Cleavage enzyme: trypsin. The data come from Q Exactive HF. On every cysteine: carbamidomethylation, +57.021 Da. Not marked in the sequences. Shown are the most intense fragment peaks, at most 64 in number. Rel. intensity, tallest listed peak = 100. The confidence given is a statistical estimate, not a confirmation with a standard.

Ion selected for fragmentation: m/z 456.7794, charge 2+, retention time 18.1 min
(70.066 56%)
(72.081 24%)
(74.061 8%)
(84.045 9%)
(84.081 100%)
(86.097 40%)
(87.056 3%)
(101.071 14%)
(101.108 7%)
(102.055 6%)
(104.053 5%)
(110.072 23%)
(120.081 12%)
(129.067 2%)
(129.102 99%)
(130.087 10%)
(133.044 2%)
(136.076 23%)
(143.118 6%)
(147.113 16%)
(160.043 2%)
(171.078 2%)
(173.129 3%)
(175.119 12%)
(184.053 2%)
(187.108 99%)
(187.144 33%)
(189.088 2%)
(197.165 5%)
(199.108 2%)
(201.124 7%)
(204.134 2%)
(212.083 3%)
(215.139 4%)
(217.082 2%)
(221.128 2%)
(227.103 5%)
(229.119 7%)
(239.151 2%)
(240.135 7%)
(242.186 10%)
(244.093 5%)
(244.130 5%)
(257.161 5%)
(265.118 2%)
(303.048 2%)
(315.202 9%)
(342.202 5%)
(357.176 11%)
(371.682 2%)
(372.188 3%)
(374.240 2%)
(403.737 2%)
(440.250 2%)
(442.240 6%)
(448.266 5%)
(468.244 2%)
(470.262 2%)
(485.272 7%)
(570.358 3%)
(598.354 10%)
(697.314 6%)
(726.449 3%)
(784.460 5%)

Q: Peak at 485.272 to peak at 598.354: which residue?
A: The observed gap, 113.082, agrees with the residue mass of leucine or isoleucine (L/I), 113.084.

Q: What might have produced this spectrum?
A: KQEVLPAK [probable]

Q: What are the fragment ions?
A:
imm(P) 70.066
imm(V) 72.081
imm(E-H2O) 84.045
imm(K-NH3) 84.081
imm(L/I) 86.097
imm(Q) 101.071
a_1 101.108
imm(E) 102.055
y_1-H2O 129.102
y_1-NH3 130.087
y_1 147.113
y_2-NH3 201.124
b_2-H2O 239.151
b_2-NH3 240.135
b_2 257.161
y_3 315.202
int EVL 342.202
int QEV 357.176
prec-NH3^2 448.266
b_4-NH3 468.244
int QEVL 470.262
b_4 485.272
a_5 570.358
b_5 598.354
y_7 784.460